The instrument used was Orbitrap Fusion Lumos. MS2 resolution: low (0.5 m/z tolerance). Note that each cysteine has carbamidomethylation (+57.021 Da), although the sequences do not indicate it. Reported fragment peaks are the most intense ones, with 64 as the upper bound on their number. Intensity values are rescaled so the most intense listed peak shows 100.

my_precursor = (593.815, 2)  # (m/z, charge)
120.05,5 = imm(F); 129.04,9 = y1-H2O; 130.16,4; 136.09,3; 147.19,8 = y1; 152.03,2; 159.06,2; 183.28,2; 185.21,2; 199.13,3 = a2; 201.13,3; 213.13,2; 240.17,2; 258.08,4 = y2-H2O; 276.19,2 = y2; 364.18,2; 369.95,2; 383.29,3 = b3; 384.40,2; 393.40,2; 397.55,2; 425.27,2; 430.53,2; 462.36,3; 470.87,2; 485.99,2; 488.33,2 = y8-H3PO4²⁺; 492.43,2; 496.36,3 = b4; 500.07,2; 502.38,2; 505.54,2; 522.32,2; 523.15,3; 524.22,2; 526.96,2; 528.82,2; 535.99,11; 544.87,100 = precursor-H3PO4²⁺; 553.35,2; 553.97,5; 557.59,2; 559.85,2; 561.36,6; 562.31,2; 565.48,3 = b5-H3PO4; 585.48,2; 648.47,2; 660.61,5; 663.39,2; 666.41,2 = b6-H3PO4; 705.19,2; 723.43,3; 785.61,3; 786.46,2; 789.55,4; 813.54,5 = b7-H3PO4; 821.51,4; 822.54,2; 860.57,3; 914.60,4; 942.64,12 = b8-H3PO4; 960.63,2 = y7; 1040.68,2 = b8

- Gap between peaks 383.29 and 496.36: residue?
  The two peaks differ by 113.07; this matches leucine or isoleucine (L/I), residue mass 113.08.

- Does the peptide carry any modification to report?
  Yes, this peptide has phosphorylation on S5.

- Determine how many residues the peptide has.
  9 residues.

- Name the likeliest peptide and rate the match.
  ILRLS(ph)TFEK
Conf.: 0.98

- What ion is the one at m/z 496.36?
  At m/z 496.36: b4, corresponding to the first 4 residues (ILRL), charge 1+.

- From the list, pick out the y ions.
  y1, y2 and y7.